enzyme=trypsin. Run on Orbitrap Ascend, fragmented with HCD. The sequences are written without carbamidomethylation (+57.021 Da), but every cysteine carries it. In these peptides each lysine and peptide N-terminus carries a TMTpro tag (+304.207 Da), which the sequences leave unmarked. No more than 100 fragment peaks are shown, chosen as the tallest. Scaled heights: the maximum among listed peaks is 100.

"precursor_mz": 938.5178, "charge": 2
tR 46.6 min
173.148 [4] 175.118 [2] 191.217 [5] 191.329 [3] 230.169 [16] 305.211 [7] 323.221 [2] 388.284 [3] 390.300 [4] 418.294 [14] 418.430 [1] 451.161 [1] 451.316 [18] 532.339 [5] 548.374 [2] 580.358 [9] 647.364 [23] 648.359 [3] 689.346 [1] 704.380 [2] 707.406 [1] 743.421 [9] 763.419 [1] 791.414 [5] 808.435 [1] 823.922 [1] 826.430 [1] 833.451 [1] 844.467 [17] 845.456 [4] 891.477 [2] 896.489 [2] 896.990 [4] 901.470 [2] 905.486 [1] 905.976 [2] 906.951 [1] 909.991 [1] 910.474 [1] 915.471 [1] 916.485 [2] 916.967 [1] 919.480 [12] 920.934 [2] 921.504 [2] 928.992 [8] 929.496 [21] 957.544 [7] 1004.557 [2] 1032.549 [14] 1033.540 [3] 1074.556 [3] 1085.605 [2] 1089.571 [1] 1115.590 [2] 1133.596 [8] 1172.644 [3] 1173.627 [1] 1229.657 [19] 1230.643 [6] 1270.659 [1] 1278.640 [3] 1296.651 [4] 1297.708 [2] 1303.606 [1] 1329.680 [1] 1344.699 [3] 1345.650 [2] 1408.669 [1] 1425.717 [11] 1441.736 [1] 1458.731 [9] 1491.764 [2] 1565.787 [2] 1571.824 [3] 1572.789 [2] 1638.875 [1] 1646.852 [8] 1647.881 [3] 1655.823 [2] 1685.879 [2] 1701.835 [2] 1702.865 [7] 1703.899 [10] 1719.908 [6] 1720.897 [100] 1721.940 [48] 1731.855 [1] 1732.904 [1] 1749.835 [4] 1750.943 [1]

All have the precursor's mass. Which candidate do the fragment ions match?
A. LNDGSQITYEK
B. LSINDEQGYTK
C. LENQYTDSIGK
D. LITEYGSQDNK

Option: A; peptide: LNDGSQITYEK.

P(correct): 0.90
Matched peaks: 305.21 = cleaved tag | 390.30 = a1 | 418.29 = b1 | 451.32 = y1 | 532.34 = b2 | 580.36 = y2 | 647.36 = b3 | 704.38 = b4 | 743.42 = y3 | 763.42 = a5 | 791.41 = b5 | 844.47 = y4 | 891.48 = a6 | 901.47 = b6-H2O | 919.48 = b6 | 929.50 = precursor-H2O^2 | 957.54 = y5 | 1004.56 = a7 | 1032.55 = b7 | 1085.61 = y6 | 1115.59 = b8-H2O | 1133.60 = b8 | 1172.64 = y7 | 1229.66 = y8 | 1278.64 = b9-H2O | 1296.65 = b9 | 1344.70 = y9 | 1408.67 = b10-NH3 | 1425.72 = b10 | 1458.73 = y10